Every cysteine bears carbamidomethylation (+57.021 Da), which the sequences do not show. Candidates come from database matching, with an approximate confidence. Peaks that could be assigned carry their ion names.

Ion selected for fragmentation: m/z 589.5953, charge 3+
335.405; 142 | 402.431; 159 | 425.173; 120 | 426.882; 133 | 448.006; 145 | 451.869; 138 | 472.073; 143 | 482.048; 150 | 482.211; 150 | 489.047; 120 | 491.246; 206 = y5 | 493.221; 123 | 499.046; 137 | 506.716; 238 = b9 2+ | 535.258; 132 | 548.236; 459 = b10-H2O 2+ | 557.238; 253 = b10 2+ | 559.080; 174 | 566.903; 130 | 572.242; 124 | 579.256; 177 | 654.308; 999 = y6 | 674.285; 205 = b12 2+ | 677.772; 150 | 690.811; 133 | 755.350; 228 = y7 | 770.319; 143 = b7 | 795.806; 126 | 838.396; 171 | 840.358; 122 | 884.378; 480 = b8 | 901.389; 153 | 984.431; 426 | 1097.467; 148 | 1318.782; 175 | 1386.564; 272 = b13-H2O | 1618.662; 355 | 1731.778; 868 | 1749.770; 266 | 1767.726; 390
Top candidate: AYHHSSSNQTYAGESK (confidence 90%)
Elemental formula: C74H107N23O28; Share of listed intensity explained: 37%; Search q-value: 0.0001; Measured neutral mass: 1765.764 Da; Residues whose order the peaks leave open: A1-S7, G13-K16

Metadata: This one is from Flavobacterium johnsoniae. Proteins were digested with trypsin. The spectra were recorded on timsTOF Pro.